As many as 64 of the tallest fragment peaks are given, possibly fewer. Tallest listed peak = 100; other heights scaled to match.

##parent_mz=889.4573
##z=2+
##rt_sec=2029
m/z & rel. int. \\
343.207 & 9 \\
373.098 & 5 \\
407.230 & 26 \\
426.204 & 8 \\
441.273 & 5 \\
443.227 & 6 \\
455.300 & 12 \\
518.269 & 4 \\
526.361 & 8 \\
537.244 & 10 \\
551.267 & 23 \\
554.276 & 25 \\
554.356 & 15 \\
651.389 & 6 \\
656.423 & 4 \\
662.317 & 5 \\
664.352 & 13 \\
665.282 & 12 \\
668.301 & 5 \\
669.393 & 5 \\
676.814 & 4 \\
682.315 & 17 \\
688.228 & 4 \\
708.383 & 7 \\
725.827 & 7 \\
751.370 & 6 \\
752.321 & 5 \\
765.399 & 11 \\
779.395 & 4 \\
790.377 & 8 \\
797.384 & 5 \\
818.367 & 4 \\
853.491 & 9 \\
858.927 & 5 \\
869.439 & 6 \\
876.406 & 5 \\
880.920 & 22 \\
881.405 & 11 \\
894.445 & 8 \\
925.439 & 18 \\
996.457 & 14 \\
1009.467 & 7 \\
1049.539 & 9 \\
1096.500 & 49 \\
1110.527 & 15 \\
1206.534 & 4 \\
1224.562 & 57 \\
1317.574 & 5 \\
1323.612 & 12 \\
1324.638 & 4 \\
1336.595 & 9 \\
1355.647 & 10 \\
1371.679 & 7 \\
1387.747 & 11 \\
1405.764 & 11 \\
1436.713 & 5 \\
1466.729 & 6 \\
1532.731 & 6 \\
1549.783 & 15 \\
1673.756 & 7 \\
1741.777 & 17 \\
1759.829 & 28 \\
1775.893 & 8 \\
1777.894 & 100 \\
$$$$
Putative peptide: LDILVNNAGC(cam)MGLPYK (99%)
Formula: C78H128N20O23S2 | Precursor error: +5.5 ppm | Share of listed intensity explained: 30% | Protein: WW domain-containing oxidoreductase (AM587_10010599, W2IX49) | Position in protein: 113-128 | Taxon: Phytophthora nicotianae | Measured neutral mass: 1776.900 Da | Order taken from the database: L1-D2, G9-C10, M11-L13, P14-K16
Peak labels:
  407.230 y3
  441.273 internal-DILV
  526.361 a5
  554.356 b5
  662.317 y12 2+
  708.383 y6
  765.399 b7-NH3
  853.491 b8
  925.439 y8
  996.457 y9
  1110.527 y10
  1224.562 y11
  1323.612 y12
  1371.679 b13
  1436.713 y13
  1532.731 y14-NH3
  1549.783 y14

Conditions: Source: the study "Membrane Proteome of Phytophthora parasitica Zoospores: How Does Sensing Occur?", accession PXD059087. Sample from Phytophthora nicotianae. The peptides result from digestion with trypsin. Instrument = timsTOF Pro.